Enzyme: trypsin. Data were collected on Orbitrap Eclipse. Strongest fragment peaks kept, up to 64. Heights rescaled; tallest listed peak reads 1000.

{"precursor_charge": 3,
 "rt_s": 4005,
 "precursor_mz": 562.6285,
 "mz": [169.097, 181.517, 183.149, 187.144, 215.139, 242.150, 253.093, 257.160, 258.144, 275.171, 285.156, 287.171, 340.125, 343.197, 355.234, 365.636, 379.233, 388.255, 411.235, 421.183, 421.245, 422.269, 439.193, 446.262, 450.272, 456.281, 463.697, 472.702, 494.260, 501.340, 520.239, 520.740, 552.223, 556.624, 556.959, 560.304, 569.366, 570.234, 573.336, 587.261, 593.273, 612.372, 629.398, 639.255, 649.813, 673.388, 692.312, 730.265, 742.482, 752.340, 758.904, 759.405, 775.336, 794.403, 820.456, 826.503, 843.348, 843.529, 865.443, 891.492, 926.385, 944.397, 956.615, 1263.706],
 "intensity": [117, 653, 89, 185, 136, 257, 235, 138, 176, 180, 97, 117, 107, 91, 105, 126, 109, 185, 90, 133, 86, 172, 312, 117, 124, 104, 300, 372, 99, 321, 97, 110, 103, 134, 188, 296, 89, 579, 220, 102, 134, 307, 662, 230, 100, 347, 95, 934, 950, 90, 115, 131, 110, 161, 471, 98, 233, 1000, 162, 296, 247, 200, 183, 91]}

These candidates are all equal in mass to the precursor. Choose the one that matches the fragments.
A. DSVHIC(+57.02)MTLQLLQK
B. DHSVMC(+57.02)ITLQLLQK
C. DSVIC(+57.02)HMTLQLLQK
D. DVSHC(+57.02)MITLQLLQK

Answer: B

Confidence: almost certain
Fragment annotation: 187.144 -> IT-CO internal, 215.139 -> IT internal, 242.150 -> LQ internal, 253.093 -> b2, 257.160 -> y2-H2O, 258.144 -> y2-NH3, 275.171 -> y2, 340.125 -> b3, 343.197 -> TLQ internal, 355.234 -> LQL internal, 365.636 -> b6^2, 388.255 -> y3, 421.183 -> b4-H2O, 422.269 -> y7^2, 439.193 -> b4, 456.281 -> ITLQ internal, 463.697 -> b8-H2O^2, 472.702 -> b8^2, 501.340 -> y4, 520.239 -> b9-H2O^2, 520.740 -> b9-H2O^2 isotope, 552.223 -> b5-H2O, 556.624 -> p-H2O^3, 556.959 -> p-NH3^3, 570.234 -> b5, 593.273 -> b10^2, 612.372 -> y5-NH3, 629.398 -> y5, 649.813 -> b11^2, 730.265 -> b6, 742.482 -> y6, 826.503 -> y7-NH3, 843.348 -> b7, 843.529 -> y7, 926.385 -> b8-H2O, 944.397 -> b8, 956.615 -> y8
Another precursor seems to contribute: APPLADTQAFLNGLEK (3+, m/z 562.30): 169.097 -> b2, 379.233 -> b4, 446.262 -> y4, 450.272 -> b5, 560.304 -> y5, 673.388 -> y6, 794.403 -> b8, 820.456 -> y7, 865.443 -> b9, 891.492 -> y8